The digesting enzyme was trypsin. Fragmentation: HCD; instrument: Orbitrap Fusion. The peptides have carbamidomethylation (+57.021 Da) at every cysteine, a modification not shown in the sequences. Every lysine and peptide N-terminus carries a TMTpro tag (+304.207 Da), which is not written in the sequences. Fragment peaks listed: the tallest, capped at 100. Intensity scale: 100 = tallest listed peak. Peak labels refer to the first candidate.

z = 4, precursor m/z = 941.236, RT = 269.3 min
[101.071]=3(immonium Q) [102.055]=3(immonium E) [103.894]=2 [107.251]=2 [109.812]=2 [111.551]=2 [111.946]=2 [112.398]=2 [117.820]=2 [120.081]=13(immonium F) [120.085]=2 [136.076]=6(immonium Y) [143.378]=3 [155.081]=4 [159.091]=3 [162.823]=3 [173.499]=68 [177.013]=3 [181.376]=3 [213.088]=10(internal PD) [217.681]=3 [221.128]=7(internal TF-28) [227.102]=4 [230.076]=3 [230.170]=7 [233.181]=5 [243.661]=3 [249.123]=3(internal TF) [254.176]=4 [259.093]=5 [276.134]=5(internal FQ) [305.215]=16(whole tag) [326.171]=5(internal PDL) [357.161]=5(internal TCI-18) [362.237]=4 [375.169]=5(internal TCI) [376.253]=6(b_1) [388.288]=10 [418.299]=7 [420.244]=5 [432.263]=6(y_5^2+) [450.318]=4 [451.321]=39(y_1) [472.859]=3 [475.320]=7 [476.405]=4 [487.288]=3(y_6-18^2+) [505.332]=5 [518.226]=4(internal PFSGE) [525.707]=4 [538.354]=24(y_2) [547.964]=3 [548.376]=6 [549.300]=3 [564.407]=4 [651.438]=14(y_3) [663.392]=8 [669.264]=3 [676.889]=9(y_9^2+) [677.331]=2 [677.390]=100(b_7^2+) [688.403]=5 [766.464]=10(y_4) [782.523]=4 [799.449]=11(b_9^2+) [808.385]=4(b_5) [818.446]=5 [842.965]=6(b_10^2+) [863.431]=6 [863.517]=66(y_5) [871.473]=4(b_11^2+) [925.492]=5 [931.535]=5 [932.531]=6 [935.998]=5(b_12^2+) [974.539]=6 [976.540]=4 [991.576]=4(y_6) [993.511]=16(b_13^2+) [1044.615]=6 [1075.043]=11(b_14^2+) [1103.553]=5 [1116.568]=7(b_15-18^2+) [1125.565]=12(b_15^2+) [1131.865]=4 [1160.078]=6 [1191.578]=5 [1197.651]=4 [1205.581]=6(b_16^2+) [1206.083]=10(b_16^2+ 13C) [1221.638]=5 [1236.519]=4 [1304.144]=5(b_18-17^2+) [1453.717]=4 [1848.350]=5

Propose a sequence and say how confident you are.
AGDMELKPFSGEDYTCITFQPDLSK
Estimated confidence: 99%

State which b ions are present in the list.
b1, b5, b7, b9, b10, b11, b12, b13, b14, b15 and b16.

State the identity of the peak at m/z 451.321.
Identity of m/z 451.321: y_1 - the last residue (K), charge 1+.

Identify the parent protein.
DNA topoisomerase 2-alpha (Top2a, Q01320), residues 200 to 224.

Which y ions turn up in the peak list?
y1, y2, y3, y4, y5, y6 and y9.